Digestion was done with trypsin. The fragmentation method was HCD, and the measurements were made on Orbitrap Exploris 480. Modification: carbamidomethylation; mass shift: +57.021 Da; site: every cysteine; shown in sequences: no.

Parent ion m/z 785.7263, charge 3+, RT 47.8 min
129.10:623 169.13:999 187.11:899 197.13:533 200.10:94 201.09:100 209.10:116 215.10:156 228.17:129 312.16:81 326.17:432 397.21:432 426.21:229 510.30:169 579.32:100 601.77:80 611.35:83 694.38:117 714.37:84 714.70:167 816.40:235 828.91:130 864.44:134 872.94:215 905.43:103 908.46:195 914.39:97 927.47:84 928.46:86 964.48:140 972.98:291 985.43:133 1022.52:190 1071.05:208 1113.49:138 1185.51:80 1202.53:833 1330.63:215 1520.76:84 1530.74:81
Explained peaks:
426.21 → y4
1202.53 → y10
601.77 → y10^2
1330.63 → y11
1530.74 → y13
816.40 → y14^2
872.94 → y15^2
908.46 → y16^2
972.98 → y17^2
1022.52 → y18^2
1071.05 → y19^2
714.37 → y19^3
215.10 → b2
312.16 → b3
200.10 → y2-H2O
201.09 → y2-NH3
1185.51 → y10-NH3
864.44 → y15-NH3^2
964.48 → y17-NH3^2
187.11 → a2
169.13 → int. VP-CO
197.13 → int. VP
209.10 → int. HA
228.17 → int. VK
326.17 → int. PVE
397.21 → int. PVEA
510.30 → int. PVEAL
611.35 → int. PVEALT
714.70 → y19^3+i
Top hit: DVPVEALTTVKPYCNEIHAQA, probability 99%
Formula: C103H163N27O34S | Theoretical neutral mass: 2354.1576 Da | Share of listed intensity explained: 82% | Bonds covered: 10 of 20 | Observed mass: 2354.157 Da | Cleavage: one end was not made by the enzyme | Stretches of unproven order: D1-V2, T9-V10, P12-I17, H18-A21